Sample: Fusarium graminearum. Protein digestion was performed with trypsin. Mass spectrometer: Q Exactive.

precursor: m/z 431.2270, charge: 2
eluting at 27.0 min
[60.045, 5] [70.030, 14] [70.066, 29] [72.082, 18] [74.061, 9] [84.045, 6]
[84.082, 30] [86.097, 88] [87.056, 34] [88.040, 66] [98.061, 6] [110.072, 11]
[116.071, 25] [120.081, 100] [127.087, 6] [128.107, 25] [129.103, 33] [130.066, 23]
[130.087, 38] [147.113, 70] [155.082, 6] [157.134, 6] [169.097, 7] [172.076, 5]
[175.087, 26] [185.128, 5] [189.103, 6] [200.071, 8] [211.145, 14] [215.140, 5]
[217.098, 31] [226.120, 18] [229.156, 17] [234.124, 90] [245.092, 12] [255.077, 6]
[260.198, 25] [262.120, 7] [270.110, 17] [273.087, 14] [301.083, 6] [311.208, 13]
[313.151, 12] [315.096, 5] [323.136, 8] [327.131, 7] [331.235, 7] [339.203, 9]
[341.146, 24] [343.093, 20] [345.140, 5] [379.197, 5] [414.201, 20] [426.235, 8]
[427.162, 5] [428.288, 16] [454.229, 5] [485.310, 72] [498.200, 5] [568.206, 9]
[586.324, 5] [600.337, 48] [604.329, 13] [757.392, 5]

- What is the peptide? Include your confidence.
  NFDGPAIK
Confidence: 99%
Other candidates: nothing close

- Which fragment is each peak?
  70.066: P immonium
84.082: K-NH3 immonium
86.097: L/I immonium
87.056: a1
88.040: D immonium
120.081: F immonium
127.087: int(GP-CO)
129.103: y1-H2O
130.087: y1-NH3
147.113: y1
155.082: int(GP)
157.134: int(AI-CO)
169.097: int(PA)
185.128: int(AI)
226.120: int(GPA)
234.124: a2
245.092: b2-NH3
260.198: y2
262.120: b2
270.110: int(DGP)
331.235: y3
339.203: int(GPAI)
341.146: int(DGPA)
428.288: y4
485.310: y5
600.337: y6

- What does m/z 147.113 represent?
  The peak at m/z 147.113 comes from y1, that is, the last residue (K), charge 1+.